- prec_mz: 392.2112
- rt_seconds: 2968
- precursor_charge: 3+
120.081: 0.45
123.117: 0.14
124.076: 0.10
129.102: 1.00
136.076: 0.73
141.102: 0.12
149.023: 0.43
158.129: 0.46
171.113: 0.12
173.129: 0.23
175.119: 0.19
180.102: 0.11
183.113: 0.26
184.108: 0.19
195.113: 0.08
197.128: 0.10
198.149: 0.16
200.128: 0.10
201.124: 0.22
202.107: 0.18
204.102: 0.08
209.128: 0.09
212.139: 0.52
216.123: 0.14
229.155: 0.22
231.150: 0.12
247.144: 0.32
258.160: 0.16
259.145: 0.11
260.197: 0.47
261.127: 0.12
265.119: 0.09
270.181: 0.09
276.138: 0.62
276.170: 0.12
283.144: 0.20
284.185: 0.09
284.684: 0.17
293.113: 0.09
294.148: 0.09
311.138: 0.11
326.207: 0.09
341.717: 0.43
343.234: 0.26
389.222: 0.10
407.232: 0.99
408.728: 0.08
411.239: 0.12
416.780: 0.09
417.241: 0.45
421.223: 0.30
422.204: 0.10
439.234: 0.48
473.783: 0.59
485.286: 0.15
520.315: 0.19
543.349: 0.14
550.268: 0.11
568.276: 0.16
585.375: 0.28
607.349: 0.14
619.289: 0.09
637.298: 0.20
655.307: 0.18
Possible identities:
1. KFYESIM[Oxidation]KI | almost certain
Chemical formula: C55H87N11O15S | Calculated mass: 1173.6104 Da | Mass error: +1.2 ppm | Share of listed intensity explained: 37% | Cleavages seen: 6 of 8 | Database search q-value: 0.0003 | Source protein: Dedicator of cytokinesis protein 2 (DOCK2, Q92608) | Protein positions: 1327-1335 | Precursor neutral mass: 1173.612 Da
Fragment matches:
260.197  y2
407.232  y3
520.315  y4
607.349  y5
276.170  b2
439.234  b3
568.276  b4
655.307  b5
343.234  y3-64
389.222  y3-18
543.349  y5-64
258.160  b2-18
259.145  b2-17
421.223  b3-18
422.204  b3-17
550.268  b4-18
637.298  b5-18
411.239  a3
120.081  F immonium
136.076  Y immonium

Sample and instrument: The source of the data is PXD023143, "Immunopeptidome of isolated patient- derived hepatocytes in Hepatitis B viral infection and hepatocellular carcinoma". Species sampled: Homo sapiens. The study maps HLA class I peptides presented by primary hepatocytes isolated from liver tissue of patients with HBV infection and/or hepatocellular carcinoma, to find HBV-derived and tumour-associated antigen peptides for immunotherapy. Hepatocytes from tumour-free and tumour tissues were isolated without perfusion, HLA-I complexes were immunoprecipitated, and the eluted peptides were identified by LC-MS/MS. Digestion: none; peptides measured without protease treatment. Fragmentation: HCD; instrument: Orbitrap Fusion Lumos.